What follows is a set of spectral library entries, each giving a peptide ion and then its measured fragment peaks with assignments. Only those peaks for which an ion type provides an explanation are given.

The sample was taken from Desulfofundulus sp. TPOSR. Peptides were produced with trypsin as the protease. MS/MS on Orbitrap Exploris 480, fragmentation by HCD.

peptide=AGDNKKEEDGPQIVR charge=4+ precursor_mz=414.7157
(101.07,22) a2
(102.06,10) Imm-E
(129.07,16) b2
(158.09,6) y1-NH3
(175.12,45) y1
(244.09,11) b3
(257.16,13) y2-NH3
(274.19,73) y2
(298.18,17) y5-NH3(2+)
(387.27,100) y3
(436.71,16) b8(2+)
(485.22,8) b9-H2O(2+)
(498.31,93) y4-NH3
(513.73,19) b10-H2O(2+)
(514.22,10) b10-NH3(2+)
(515.33,16) y4
(522.74,54) b10(2+)
(571.27,14) b11(2+)
(635.29,9) b12(2+)
(1044.47,7) b10
ID confidence: almost certain, 99%

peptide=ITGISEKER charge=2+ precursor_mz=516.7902
(143.12,7) int. GI-CO
(171.11,2) int. GI
(175.12,11) y1
(187.14,31) a2
(197.13,3) b2-H2O
(215.14,20) b2
(254.15,15) b3-H2O
(258.15,2) int. EK
(272.16,8) b3
(304.16,3) y2
(324.67,5) y5(2+)
(381.21,7) y6(2+)
(409.72,30) y7(2+)
(432.26,7) y3
(451.24,7) y8-H2O(2+)
(460.25,74) y8(2+)
(507.78,8) precursor-H2O(2+)
(561.30,8) y4
(648.33,61) y5
(761.42,8) y6
(800.43,2) y7-H2O
(801.42,3) y7-NH3
(818.44,100) y7
(901.48,2) y8-H2O
(919.49,48) y8
ID confidence: almost certain, 99%

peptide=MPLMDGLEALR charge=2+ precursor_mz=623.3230
(102.06,14) Imm-E
(104.05,45) Imm-M
(143.12,5) int. GL-CO
(157.14,6) int. AL-CO
(171.11,5) int. GL
(175.12,15) y1
(183.15,29) int. PL-CO
(185.13,9) int. AL
(201.11,11) a2
(211.14,26) int. PL
(215.14,11) int. LE-CO
(229.10,13) b2
(243.14,6) int. LE
(324.18,6) b3-H2O
(342.19,48) b3
(359.24,7) y3
(457.21,10) int. PLMD
(488.28,8) y4
(557.80,62) y10(2+)
(588.25,4) b5
(658.39,40) y6
(773.42,69) y7
(904.46,100) y8
(1017.54,56) y9
(1114.60,35) y10
ID confidence: almost certain, 99%